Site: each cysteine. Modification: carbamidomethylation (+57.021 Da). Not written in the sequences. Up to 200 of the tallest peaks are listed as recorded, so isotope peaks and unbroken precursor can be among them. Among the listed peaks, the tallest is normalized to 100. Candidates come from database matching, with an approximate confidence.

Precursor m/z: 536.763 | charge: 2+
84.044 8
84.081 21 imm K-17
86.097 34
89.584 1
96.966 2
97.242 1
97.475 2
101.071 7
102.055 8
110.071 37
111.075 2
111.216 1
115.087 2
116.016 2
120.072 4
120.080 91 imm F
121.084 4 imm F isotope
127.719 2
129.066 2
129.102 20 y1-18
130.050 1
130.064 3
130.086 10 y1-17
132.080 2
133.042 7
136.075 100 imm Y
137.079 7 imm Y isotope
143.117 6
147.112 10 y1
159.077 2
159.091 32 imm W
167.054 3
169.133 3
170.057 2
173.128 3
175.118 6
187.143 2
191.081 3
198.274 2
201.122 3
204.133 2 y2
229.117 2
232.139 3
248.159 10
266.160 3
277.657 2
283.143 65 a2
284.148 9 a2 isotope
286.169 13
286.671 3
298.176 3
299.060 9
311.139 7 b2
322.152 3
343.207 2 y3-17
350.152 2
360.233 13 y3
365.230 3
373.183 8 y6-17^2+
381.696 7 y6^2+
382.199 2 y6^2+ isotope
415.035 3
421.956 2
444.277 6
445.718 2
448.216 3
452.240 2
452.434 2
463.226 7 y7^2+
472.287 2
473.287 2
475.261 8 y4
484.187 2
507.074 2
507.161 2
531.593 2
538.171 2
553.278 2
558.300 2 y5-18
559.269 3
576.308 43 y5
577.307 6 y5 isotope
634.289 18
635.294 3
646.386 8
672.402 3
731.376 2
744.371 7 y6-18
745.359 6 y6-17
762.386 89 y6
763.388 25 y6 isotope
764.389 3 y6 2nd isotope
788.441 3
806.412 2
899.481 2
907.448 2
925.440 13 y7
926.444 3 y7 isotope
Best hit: FYWTDRGK, 0.99
Modified residues: none
Calculated mass: 1071.5138 Da
Protein: Pro-epidermal growth factor (EGF, P01133)
Residues: 569-576
Species: Homo sapiens

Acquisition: The biological material was derived from Homo sapiens. The sample: material: urine; method: MStern blot, Q Exactive, 75 min gradient, DDA. Proteins were proteolysed with trypsin. Precursor fragmentation: HCD.